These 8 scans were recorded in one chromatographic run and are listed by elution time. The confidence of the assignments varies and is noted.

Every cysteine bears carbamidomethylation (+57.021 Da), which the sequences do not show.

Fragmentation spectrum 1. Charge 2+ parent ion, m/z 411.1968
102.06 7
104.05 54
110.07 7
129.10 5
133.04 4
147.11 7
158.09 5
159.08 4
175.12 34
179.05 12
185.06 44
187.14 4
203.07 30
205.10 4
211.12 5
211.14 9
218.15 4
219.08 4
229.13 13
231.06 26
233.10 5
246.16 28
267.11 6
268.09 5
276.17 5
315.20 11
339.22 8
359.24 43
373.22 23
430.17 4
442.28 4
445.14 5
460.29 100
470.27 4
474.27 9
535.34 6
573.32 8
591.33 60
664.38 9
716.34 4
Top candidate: DDMTIAR
Probability correct: 99%
Competing matches: none
Calculated mass: 820.3749 Da; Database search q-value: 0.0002
What each peak is:
102.06 7 n/a
104.05 54 Imm-M
110.07 7 n/a
129.10 5 n/a
133.04 4 n/a
147.11 7 n/a
158.09 5 y1-17
159.08 4 n/a
175.12 34 y1
179.05 12 n/a
185.06 44 n/a
187.14 4 n/a
203.07 30 a2
205.10 4 internal MT-28
211.12 5 n/a
211.14 9 n/a
218.15 4 n/a
219.08 4 n/a
229.13 13 y2-17
231.06 26 b2
233.10 5 internal MT
246.16 28 y2
267.11 6 n/a
268.09 5 n/a
276.17 5 n/a
315.20 11 n/a
339.22 8 n/a
359.24 43 y3
373.22 23 n/a
430.17 4 n/a
442.28 4 y4-18
445.14 5 b4-18
460.29 100 y4
470.27 4 n/a
474.27 9 n/a
535.34 6 n/a
573.32 8 y5-18
591.33 60 y5
664.38 9 n/a
716.34 4 n/a

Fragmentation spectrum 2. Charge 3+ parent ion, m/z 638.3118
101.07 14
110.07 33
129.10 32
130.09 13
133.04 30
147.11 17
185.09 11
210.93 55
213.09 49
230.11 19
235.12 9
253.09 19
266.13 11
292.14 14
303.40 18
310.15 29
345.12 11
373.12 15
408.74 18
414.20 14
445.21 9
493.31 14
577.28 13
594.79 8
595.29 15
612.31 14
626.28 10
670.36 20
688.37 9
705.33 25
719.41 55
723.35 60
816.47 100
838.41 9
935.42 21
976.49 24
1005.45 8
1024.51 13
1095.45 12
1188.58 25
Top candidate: ATHPSTQPDCPPEFAKK with an M+2 precursor
Probability correct: 99%
Competing matches: none
Calculated mass: 1909.8992 Da; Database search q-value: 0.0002; Protein's organism: Drosophila melanogaster
What each peak is:
101.07 14 Imm-Q
110.07 33 Imm-H
129.10 32 y1-18
130.09 13 y1-17
133.04 30 Imm-C(cam)
147.11 17 y1
185.09 11 internal PS
210.93 55 n/a
213.09 49 internal PD
230.11 19 internal TQ
235.12 9 internal HP
253.09 19 n/a
266.13 11 n/a
292.14 14 b3-18
303.40 18 n/a
310.15 29 b3
345.12 11 n/a
373.12 15 internal PDC
408.74 18 y7^2
414.20 14 internal PSTQ
445.21 9 internal PEFA
493.31 14 y4
577.28 13 b6-18
594.79 8 y10^2
595.29 15 b6
612.31 14 n/a
626.28 10 internal PSTQPD
670.36 20 internal PPEFAK
688.37 9 n/a
705.33 25 b7-18
719.41 55 y6
723.35 60 b7
816.47 100 y7
838.41 9 n/a
935.42 21 b9
976.49 24 y8
1005.45 8 n/a
1024.51 13 n/a
1095.45 12 b10
1188.58 25 y10

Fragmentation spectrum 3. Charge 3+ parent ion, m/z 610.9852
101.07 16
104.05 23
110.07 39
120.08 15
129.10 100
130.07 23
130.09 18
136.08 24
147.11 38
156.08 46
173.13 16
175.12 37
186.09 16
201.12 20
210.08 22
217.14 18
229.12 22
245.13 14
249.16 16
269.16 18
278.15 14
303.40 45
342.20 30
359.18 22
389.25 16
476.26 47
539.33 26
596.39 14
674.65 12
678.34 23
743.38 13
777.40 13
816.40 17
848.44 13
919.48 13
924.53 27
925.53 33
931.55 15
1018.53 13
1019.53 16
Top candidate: KTDVTHTQAAVAMPTMK with an M+1 precursor
Probability correct: 99%
Competing matches: none
Calculated mass: 1828.9175 Da; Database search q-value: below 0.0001
What each peak is:
101.07 16 Imm-Q
104.05 23 Imm-M
110.07 39 Imm-H
120.08 15 n/a
129.10 100 y1-18
130.07 23 n/a
130.09 18 y1-17
136.08 24 n/a
147.11 38 y1
156.08 46 n/a
173.13 16 n/a
175.12 37 n/a
186.09 16 n/a
201.12 20 n/a
210.08 22 n/a
217.14 18 n/a
229.12 22 n/a
245.13 14 n/a
249.16 16 n/a
269.16 18 n/a
278.15 14 y2
303.40 45 n/a
342.20 30 n/a
359.18 22 n/a
389.25 16 n/a
476.26 47 y4
539.33 26 n/a
596.39 14 n/a
674.65 12 n/a
678.34 23 y6
743.38 13 y14^2
777.40 13 y7
816.40 17 n/a
848.44 13 y8
919.48 13 y9
924.53 27 n/a
925.53 33 n/a
931.55 15 n/a
1018.53 13 n/a
1019.53 16 n/a

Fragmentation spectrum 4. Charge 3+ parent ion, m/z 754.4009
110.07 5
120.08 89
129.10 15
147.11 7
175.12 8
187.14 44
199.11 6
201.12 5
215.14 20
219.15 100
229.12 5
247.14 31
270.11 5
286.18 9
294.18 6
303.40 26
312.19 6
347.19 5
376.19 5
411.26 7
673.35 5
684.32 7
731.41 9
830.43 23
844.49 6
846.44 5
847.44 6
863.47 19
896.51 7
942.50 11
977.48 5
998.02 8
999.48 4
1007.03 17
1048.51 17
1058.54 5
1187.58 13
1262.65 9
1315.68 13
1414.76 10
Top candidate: FVESAPTIVKEDIPKEEAEK with an M+2 precursor
Probability correct: 99%
Competing matches: none
Calculated mass: 2258.1682 Da; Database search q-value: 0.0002; Protein's organism: Drosophila melanogaster
What each peak is:
110.07 5 n/a
120.08 89 Imm-F
129.10 15 y1-18
147.11 7 y1
175.12 8 n/a
187.14 44 internal TI-28
199.11 6 internal PT
201.12 5 internal VE-28
215.14 20 internal TI
219.15 100 a2
229.12 5 internal VE
247.14 31 b2
270.11 5 n/a
286.18 9 n/a
294.18 6 internal PTI-18
303.40 26 n/a
312.19 6 internal PTI
347.19 5 y3
376.19 5 b3
411.26 7 internal PTIV
673.35 5 n/a
684.32 7 internal PKEEAE
731.41 9 n/a
830.43 23 y7
844.49 6 n/a
846.44 5 n/a
847.44 6 n/a
863.47 19 y15^2
896.51 7 n/a
942.50 11 y17^2
977.48 5 n/a
998.02 8 y18-18^2
999.48 4 n/a
1007.03 17 y18^2
1048.51 17 n/a
1058.54 5 y9
1187.58 13 y10
1262.65 9 n/a
1315.68 13 y11
1414.76 10 y12

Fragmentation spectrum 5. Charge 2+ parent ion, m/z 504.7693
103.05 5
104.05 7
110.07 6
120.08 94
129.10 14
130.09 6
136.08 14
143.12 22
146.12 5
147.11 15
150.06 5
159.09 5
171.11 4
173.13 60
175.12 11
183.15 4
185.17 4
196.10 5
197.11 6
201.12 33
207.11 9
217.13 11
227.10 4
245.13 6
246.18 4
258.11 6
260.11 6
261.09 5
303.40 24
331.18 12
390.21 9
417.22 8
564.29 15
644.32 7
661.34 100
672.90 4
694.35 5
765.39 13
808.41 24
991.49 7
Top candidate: SLFPFNQR
Probability correct: 99%
Competing matches: none
Calculated mass: 1007.5189 Da; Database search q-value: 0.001; Protein's organism: Drosophila melanogaster
What each peak is:
103.05 5 n/a
104.05 7 n/a
110.07 6 n/a
120.08 94 Imm-F
129.10 14 n/a
130.09 6 n/a
136.08 14 n/a
143.12 22 n/a
146.12 5 n/a
147.11 15 n/a
150.06 5 n/a
159.09 5 n/a
171.11 4 n/a
173.13 60 a2
175.12 11 y1
183.15 4 n/a
185.17 4 n/a
196.10 5 n/a
197.11 6 n/a
201.12 33 b2
207.11 9 n/a
217.13 11 internal FP-28
227.10 4 n/a
245.13 6 internal FP
246.18 4 n/a
258.11 6 n/a
260.11 6 n/a
261.09 5 n/a
303.40 24 n/a
331.18 12 y5^2
390.21 9 n/a
417.22 8 y3
564.29 15 y4
644.32 7 y5-17
661.34 100 y5
672.90 4 n/a
694.35 5 n/a
765.39 13 n/a
808.41 24 y6
991.49 7 n/a

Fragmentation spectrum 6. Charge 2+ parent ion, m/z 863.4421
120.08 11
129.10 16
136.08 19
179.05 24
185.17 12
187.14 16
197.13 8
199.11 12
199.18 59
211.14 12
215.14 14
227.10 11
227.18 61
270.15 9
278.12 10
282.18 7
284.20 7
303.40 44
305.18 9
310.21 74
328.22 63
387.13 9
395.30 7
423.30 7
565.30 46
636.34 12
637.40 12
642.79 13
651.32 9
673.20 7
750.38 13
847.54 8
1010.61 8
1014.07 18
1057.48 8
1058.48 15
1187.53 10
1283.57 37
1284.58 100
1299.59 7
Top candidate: LITLPECFNAPYGTK with an M+2 precursor
Probability correct: 80%
Competing matches: LITLPECFN(deam)APYGTK with an M+1 precursor (10%)
Protein's organism: Drosophila melanogaster
What each peak is (top candidate):
120.08 11 Imm-F
129.10 16 y1-18
136.08 19 Imm-Y
179.05 24 n/a
185.17 12 n/a
187.14 16 internal IT-28
197.13 8 internal IT-18
199.11 12 internal PE-28
199.18 59 a2
211.14 12 internal LP
215.14 14 internal IT
227.10 11 internal PE
227.18 61 b2
270.15 9 n/a
278.12 10 n/a
282.18 7 n/a
284.20 7 n/a
303.40 44 n/a
305.18 9 y3
310.21 74 b3-18
328.22 63 b3
387.13 9 internal PEC
395.30 7 n/a
423.30 7 b4-18
565.30 46 y5
636.34 12 y6
637.40 12 n/a
642.79 13 n/a
651.32 9 n/a
673.20 7 n/a
750.38 13 y7
847.54 8 n/a
1010.61 8 n/a
1014.07 18 n/a
1057.48 8 y9
1058.48 15 y9 13C
1187.53 10 n/a
1283.57 37 y11
1284.58 100 y11 13C
1299.59 7 n/a

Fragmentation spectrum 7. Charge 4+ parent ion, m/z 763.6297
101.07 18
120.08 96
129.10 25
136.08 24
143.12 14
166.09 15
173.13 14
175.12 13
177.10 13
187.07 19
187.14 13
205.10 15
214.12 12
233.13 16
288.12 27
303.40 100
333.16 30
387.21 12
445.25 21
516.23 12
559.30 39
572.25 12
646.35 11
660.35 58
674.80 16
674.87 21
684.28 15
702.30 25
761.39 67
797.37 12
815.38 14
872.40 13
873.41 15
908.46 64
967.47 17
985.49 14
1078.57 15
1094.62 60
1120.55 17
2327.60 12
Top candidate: ADTLDDAIGIVNANPYGNGTAVFTTNGAAAR with an M+1 precursor
Probability correct: 75%
Competing matches: ADTLDDAIGIVNANPYGN(deam)GTAVFTTNGAAAR (10%)
What each peak is (top candidate):
101.07 18 n/a
120.08 96 Imm-F
129.10 25 n/a
136.08 24 Imm-Y
143.12 14 n/a
166.09 15 n/a
173.13 14 n/a
175.12 13 y1
177.10 13 n/a
187.07 19 b2
187.14 13 n/a
205.10 15 n/a
214.12 12 internal VN
233.13 16 n/a
288.12 27 b3
303.40 100 n/a
333.16 30 n/a
387.21 12 n/a
445.25 21 y5
516.23 12 b5
559.30 39 y6
572.25 12 n/a
646.35 11 n/a
660.35 58 y7
674.80 16 n/a
674.87 21 n/a
684.28 15 b7-18
702.30 25 b7
761.39 67 y8
797.37 12 b8-18
815.38 14 b8
872.40 13 b9
873.41 15 b9 13C
908.46 64 y9
967.47 17 b10-18
985.49 14 b10
1078.57 15 y11
1094.62 60 n/a
1120.55 17 n/a
2327.60 12 n/a

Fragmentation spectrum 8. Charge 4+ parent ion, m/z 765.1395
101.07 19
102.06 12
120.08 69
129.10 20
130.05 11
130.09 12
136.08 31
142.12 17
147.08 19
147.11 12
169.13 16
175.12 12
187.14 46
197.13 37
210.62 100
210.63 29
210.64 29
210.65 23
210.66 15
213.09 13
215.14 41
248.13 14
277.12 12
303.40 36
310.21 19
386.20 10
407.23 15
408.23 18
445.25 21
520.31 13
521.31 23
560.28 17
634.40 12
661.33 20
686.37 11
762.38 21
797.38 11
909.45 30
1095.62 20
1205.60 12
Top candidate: LTLTMSPDEAYEDKFKQAELELVEQK with an M+2 precursor
Probability correct: 60%
Competing matches: none
What each peak is:
101.07 19 Imm-Q
102.06 12 Imm-E
120.08 69 Imm-F
129.10 20 y1-18
130.05 11 n/a
130.09 12 y1-17
136.08 31 Imm-Y
142.12 17 n/a
147.08 19 n/a
147.11 12 y1
169.13 16 n/a
175.12 12 n/a
187.14 46 a2
197.13 37 b2-18
210.62 100 n/a
210.63 29 n/a
210.64 29 n/a
210.65 23 n/a
210.66 15 n/a
213.09 13 n/a
215.14 41 b2
248.13 14 n/a
277.12 12 n/a
303.40 36 n/a
310.21 19 b3-18
386.20 10 y3-18
407.23 15 n/a
408.23 18 n/a
445.25 21 n/a
520.31 13 n/a
521.31 23 n/a
560.28 17 n/a
634.40 12 n/a
661.33 20 n/a
686.37 11 n/a
762.38 21 n/a
797.38 11 n/a
909.45 30 n/a
1095.62 20 n/a
1205.60 12 n/a

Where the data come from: The sample derives from Drosophila melanogaster. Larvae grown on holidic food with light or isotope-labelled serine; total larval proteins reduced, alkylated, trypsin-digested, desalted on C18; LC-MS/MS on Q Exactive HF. Proteins were digested with trypsin. The data were collected using HCD fragmentation.